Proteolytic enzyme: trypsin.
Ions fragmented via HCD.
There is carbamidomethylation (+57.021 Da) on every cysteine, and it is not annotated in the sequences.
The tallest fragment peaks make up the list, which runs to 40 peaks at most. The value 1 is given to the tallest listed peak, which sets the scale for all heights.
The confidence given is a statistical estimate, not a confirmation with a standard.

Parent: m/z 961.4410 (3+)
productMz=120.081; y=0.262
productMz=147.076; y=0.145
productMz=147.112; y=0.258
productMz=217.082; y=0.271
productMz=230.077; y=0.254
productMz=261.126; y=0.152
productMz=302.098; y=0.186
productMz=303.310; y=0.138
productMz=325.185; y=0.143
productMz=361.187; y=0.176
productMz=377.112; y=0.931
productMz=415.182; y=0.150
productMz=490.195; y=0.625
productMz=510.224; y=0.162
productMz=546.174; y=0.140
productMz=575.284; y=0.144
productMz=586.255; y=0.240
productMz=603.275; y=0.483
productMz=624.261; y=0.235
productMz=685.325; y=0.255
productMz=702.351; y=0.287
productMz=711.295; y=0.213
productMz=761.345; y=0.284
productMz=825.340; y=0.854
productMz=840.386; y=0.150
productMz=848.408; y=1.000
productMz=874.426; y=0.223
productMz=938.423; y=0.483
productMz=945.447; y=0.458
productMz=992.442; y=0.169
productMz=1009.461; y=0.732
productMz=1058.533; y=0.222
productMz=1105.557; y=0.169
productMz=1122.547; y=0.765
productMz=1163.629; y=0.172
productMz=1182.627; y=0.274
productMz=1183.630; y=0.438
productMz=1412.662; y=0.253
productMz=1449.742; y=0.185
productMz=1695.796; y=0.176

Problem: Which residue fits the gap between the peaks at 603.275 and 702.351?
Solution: With a residue mass of 99.068, valine (V) matches the gap of 99.076.

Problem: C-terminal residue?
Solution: Lysine, symbol K.

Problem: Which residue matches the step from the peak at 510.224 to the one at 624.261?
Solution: The distance between the peaks is 114.037, which fits the residue mass of asparagine (N), 114.043.

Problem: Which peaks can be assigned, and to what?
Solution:
b(3)	377.112
y(7)	825.340
y(10)	1122.547
y(9)	1009.461
b(4)	490.195
b(5)	603.275
y(8)	938.423
b(6)	702.351
y(7)-CH4SO	761.345
y(1)	147.112
b(6)-NH3	685.325
b(2)	230.077
b(5)-NH3	586.255
y(5)	624.261
y(8)-CH4SO	874.426
y(6)	711.295
int(DDA)	302.098
y(9)-NH3	992.442
y(4)	510.224
int(M[Oxidation]L)	261.126
int(DDAI)	415.182
a(5)	575.284

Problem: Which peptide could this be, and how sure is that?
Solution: DNM[Oxidation]LLVDDAINDDNSVIAINSNTM[Oxidation]DK
Probability: 0.99

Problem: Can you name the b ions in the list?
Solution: b2, b3, b4, b5 and b6.

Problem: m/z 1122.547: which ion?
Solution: Ion y(10) is the peak at m/z 1122.547: the last 10 residues (IAINSNTMDK), charge 1+.

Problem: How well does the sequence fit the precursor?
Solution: Theoretical m/z = 961.4392, thus error = +1.9 ppm.